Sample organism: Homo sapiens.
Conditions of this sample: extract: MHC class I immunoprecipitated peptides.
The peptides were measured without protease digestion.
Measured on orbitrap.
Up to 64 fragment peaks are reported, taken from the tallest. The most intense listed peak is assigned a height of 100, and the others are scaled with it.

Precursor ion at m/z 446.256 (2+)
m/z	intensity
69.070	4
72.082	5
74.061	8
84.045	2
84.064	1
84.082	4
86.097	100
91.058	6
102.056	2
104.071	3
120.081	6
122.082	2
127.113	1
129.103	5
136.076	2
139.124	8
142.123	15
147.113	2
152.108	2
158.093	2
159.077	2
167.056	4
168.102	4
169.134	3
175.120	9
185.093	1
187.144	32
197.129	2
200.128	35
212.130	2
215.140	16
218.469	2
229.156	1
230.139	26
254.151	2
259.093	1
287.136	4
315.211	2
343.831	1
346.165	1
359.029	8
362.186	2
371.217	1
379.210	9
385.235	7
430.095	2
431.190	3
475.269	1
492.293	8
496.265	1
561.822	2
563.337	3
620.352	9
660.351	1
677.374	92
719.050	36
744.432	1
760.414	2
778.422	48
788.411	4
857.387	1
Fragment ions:
  175.120 y1 +R
  379.210 y3 +GF
  492.293 y4 +I
  563.337 y5 +A
  620.352 y6 +G
  677.374 y7 +G
  778.422 y8 +T
  215.140 b2 +IT
  158.093 y1-NH3
  362.186 y3-NH3
  475.269 y4-NH3
  660.351 y7-NH3
  760.414 y8-H2O
  197.129 b2-H2O
  254.151 b3-H2O
  187.144 a2
  159.077 internal-TG
  287.136 internal-TGGA
  74.061 T immonium
  86.097 L/I immonium
  120.081 F immonium
Best candidate: ITGGAIGFR
Conf.: secure
Elemental formula: C40H66N12O11; Monoisotopic mass: 890.4974 Da; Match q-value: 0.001; Organism: Homo sapiens; Measured neutral mass: 890.497 Da; Order not fixed by the main ion series: G7-F8